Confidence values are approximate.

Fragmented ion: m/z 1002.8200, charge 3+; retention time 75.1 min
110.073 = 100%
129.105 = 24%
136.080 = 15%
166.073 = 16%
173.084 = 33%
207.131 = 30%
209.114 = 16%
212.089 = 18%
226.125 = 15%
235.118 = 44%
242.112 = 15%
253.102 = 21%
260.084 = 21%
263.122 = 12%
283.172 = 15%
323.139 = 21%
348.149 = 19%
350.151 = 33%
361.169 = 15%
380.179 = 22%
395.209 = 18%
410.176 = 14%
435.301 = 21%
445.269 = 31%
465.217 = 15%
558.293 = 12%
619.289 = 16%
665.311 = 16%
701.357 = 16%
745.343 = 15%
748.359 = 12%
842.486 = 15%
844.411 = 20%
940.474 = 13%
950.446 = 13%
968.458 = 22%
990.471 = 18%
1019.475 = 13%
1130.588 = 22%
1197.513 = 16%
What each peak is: 110.073 imm(H), 242.112 b3-H2O, 445.269 y4, 842.486 y7, 940.474 y8-NH3, 1197.513 b11
Proposed sequence: ATSGDNKYMQTPHDLATAFDFHINLAK
P(correct): 0.60
Precursor neutral mass: 3005.438 Da

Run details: Organism(s): Corynebacterium glutamicum ATCC 13032. The study examines how the soil bacterium Corynebacterium glutamicum adjusts its proteome to iron limitation during growth in glucose minimal medium. Wild-type cells were grown with regular (36 µM) or low (1 µM) iron in biological triplicates, with technical replicates, and harvested in late exponential phase. They were analysed by shotgun nanoLC-MS/MS and SWATH-MS quantification. Sample conditions: strain: ATCC 13032; genotype: wild type; material: cells; medium: glucose minimal medium; time: late exponential phase; treatment: regular iron; dose: 36 µM iron. The digest was prepared with trypsin. Data were collected on TripleTOF 6600.